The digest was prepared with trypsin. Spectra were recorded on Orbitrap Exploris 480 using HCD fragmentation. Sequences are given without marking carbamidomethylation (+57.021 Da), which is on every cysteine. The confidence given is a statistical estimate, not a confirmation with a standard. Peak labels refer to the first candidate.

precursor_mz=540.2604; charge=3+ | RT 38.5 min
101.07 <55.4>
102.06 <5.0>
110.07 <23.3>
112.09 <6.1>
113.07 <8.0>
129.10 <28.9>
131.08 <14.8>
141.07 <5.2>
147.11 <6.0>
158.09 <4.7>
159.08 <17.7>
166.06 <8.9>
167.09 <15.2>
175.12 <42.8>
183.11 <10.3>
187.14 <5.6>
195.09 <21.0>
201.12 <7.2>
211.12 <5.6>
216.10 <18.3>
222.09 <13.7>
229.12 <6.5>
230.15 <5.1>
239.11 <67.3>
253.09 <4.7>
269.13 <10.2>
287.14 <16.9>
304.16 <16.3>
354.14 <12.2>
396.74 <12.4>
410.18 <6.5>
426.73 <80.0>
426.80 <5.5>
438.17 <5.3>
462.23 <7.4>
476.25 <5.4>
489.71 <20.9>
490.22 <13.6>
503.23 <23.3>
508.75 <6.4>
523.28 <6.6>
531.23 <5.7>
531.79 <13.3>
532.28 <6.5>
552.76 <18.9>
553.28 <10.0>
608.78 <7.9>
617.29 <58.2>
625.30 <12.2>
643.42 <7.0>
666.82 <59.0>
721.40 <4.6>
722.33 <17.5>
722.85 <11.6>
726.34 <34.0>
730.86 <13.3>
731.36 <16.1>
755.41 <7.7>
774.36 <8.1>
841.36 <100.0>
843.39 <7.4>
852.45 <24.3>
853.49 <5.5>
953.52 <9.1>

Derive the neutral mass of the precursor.
The m/z less the proton mass (1.00728), all multiplied by 3, is 1617.759 Da.

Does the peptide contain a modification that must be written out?
No reportable modification.

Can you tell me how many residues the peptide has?
The peptide is 14 residues long.

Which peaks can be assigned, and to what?
- 175.12: y1 +R
- 304.16: y2 +E
- 503.23: y8++
- 552.76: y9++ +V
- 617.29: y10++ +E
- 666.82: y11++ +V
- 730.86: y12++ +Q
- 774.36: y13++ +S
- 159.08: b2 +AS
- 287.14: b3 +Q
- 158.09: y1-NH3
- 608.78: y10-NH3++
- 722.33: y12-NH3++
- 141.07: b2-H2O
- 269.13: b3-H2O
- 131.08: a2
- 101.07: imm. Q
- 102.06: imm. E
- 112.09: imm. R-NH3
- 731.36: y12++ isotope

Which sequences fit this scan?
ASQVEVSAEEREER
Chance of being right: 0.99

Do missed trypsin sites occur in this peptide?
Yes: after R11 (1 in all).